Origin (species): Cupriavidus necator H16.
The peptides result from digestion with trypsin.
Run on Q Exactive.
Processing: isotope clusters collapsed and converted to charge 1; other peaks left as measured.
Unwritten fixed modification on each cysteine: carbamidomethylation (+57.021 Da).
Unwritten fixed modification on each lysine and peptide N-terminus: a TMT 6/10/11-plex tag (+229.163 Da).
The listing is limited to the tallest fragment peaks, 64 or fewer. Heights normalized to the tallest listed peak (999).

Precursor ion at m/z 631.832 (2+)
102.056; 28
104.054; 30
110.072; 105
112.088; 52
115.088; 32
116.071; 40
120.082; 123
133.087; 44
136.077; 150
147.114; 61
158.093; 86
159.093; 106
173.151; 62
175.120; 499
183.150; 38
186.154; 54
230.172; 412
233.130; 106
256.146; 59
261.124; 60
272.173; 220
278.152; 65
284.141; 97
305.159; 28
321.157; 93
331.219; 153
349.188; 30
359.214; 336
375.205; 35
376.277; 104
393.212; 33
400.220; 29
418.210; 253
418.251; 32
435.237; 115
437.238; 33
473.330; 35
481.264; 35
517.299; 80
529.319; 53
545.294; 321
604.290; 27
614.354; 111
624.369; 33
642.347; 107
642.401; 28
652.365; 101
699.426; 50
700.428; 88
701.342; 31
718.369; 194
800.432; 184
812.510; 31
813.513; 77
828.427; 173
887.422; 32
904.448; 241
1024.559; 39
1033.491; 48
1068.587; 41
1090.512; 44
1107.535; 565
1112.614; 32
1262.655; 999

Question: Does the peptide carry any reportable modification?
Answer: Negative.

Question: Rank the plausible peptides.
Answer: EWPWPYR - 99%

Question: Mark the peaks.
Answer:
102.056 immonium E
112.088 immonium R-NH3
136.077 immonium Y
158.093 y1-NH3
159.093 immonium W
175.120 y1
230.172 intact tag
233.130 internal PY-CO
256.146 internal WP-CO
261.124 internal PY
284.141 internal WP
321.157 y2-NH3
331.219 a1
359.214 b1
418.210 y3-NH3
435.237 y3
517.299 a2
545.294 b2
604.290 y4-NH3
614.354 a3
642.347 b3
701.342 y5-NH3
718.369 y5
800.432 a4
828.427 b4
887.422 y6-NH3
904.448 y6
1262.655 precursor